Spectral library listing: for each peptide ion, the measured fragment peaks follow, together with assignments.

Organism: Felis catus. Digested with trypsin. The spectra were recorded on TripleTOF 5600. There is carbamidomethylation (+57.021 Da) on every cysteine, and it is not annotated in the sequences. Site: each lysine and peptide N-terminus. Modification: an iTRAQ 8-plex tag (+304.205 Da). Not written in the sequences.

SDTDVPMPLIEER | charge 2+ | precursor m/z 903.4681
175.120(358) [y1]
187.144(311)
201.184(271)
219.193(166)
284.144(157)
304.163(316) [y2]
305.204(140)
392.244(194) [b1]
407.706(158)
418.295(477)
507.270(537) [b2]
507.292(167)
531.276(231)
531.302(149)
546.297(165) [y4]
638.389(316)
705.347(157) [b4-H2O]
717.372(202)
723.324(169)
723.349(999) [b4]
724.334(337)
756.432(141) [y6]
757.418(152)
767.411(353)
767.430(451)
782.406(204)
804.365(154)
814.422(322)
814.443(219)
814.454(229)
822.417(475) [b5]
822.440(159)
880.533(411)
883.433(149)
939.422(360)
939.465(308)
939.492(211)
941.463(177)
984.495(263)
984.536(917) [y8]
986.516(185)
996.548(166)
1010.509(184)
1011.492(192)
1012.514(186)
1028.558(324)
1051.539(149)
1083.555(423)
1083.594(248) [y9]
1084.597(761)
1084.646(220)
1085.581(228)
1097.530(175)
1098.509(276)
1099.554(157)
1169.555(240)
1170.579(192)
1299.694(157)
1300.625(302)
1300.656(327)
1300.683(556)
1300.716(220)
1402.675(201)
1416.709(166)
Estimated probability: 0.99

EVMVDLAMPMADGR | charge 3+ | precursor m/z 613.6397
104.053(124) [immonium M]
139.089(50)
141.091(48)
153.102(172)
158.097(73)
159.097(69)
175.118(199) [y1]
185.115(57)
201.103(180)
201.121(55)
201.178(87)
203.122(47) [int(VM-CO)]
203.186(59)
215.100(69) [int(VD)]
215.114(133) [y2-NH3]
219.193(64)
229.097(157)
231.114(50) [int(VM)]
232.139(600) [y2]
243.128(56)
300.131(88)
300.144(50)
305.203(89)
323.649(59) [y6++]
401.175(52) [y4-NH3]
415.156(82)
415.176(101)
418.204(140) [y4]
434.252(999) [b1]
434.271(139)
471.195(60)
505.322(110) [a2]
533.293(154)
533.326(794) [b2]
534.313(82)
549.242(138) [y5]
549.268(119)
586.276(50)
629.248(59)
629.285(69)
636.372(74) [a3]
646.276(317)
646.302(862) [y6]
647.331(65)
663.381(48)
664.363(670) [b3]
760.310(55) [y7-NH3]
763.403(69)
763.445(115) [b4]
777.313(111)
777.335(163) [y7]
848.362(120) [y8]
848.409(65)
849.384(64)
860.448(56) [b5-H2O]
877.458(71)
878.434(489)
878.461(589) [b5]
878.514(106)
879.427(50)
879.495(78)
991.535(148) [b6]
991.571(78)
1062.579(91) [b7]
Estimated probability: 0.99

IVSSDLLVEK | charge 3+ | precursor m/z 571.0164
110.071(81)
136.078(109)
139.087(127)
141.092(82)
143.108(143)
145.104(307)
147.111(132)
149.118(132)
158.096(86)
159.096(91)
175.121(155)
185.168(92)
201.184(643)
203.184(292)
205.189(259)
219.194(296)
221.188(160)
221.199(114)
223.206(187)
233.129(87)
237.138(118)
259.102(81)
271.181(113)
272.089(113)
285.191(106)
305.209(524) [intact tag]
305.220(150)
363.142(78)
390.300(146) [a1]
392.244(86)
418.290(999) [b1]
418.307(517)
420.236(200)
451.313(932) [y1]
452.230(88)
452.327(146)
458.310(178)
461.258(136)
461.276(127)
479.265(105)
479.287(90)
489.377(81) [a2]
517.348(253)
517.368(324) [b2]
522.349(81)
562.346(155) [y2-H2O]
562.367(86)
564.410(95)
569.346(81)
580.344(191)
580.364(324) [y2]
586.369(118)
592.355(179)
679.414(206) [y3]
691.430(81) [b4]
733.431(95)
806.422(719)
806.449(964) [b5]
806.484(546)
832.502(105)
919.529(328) [b6]
919.552(268)
1018.564(104)
1032.622(80) [b7]
Estimated probability: 0.99

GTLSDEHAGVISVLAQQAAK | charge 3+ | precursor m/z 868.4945
110.070(290) [immonium H]
124.088(192)
141.095(120)
143.095(97)
143.106(108)
145.101(195)
149.116(108)
161.109(115)
183.150(99)
201.185(204)
203.182(168)
205.188(178)
219.191(168)
221.194(97)
305.207(180)
362.230(96) [b1]
419.265(108)
435.265(91)
451.313(338) [y1]
468.265(132)
468.285(235)
522.354(242) [y2]
565.316(193)
576.362(91) [b3]
593.377(133)
593.400(135) [y3]
663.402(87) [b4]
704.409(144)
721.453(108) [y4]
764.414(242)
766.407(168)
776.910(132) [b13-H2O++]
777.425(108)
778.398(192)
778.428(228) [b5]
778.452(144)
807.455(108)
808.424(120)
849.523(135) [y5]
877.508(154)
902.549(87)
907.434(132)
907.472(508) [b6]
920.552(108) [y6]
920.589(99)
990.537(88)
1005.550(100) [y17-H2O++]
1015.537(299)
1033.634(228) [y7]
1044.521(470) [b7]
1044.536(139)
1080.533(96)
1115.558(252) [b8]
1127.618(97)
1172.590(999) [b9]
1219.721(132) [y9]
1243.634(255)
1243.696(144)
1271.653(356) [b10]
1271.679(120)
1384.730(180) [b11]
1453.753(365) [b12-H2O]
1453.808(96)
1471.749(178) [b12]
Estimated probability: 0.99